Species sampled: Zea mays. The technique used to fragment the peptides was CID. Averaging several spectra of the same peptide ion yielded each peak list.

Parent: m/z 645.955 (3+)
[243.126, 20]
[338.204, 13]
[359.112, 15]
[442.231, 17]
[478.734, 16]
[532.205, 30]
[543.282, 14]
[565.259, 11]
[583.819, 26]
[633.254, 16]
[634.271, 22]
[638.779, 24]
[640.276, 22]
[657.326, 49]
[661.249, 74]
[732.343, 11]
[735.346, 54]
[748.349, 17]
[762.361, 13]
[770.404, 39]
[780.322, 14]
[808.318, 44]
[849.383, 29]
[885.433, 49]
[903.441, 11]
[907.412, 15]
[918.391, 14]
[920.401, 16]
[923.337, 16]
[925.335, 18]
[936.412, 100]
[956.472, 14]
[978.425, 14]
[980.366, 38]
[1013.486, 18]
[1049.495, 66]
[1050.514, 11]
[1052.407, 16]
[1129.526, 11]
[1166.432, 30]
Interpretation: RDEMEFDGADLNTHGTK, very high
Modified residues: none
Formula: C79H122N24O31S
Theoretical neutral mass: 1934.8429 Da
Bond coverage: 10 of 16
Order not shown by the fragments: R1-M4, H14-K17
Ion assignments:
| m/z | ion |
|---|---|
| 661.25 | b5 |
| 657.33 | y6 |
| 885.43 | y8 |
| 808.32 | b6 |
| 770.40 | y7 |
| 980.37 | b8 |
| 1166.43 | b10 |
| 532.21 | b4 |
| 640.28 | b11^2+ |
| 1013.49 | y10 |
| 442.23 | y4 |
| 923.34 | b7 |
| 478.73 | y9^2+ |
| 633.25 | a5 |
| 359.11 | internal DGAD |
| 780.32 | a6 |
| 956.47 | y9 |
| 543.28 | y5 |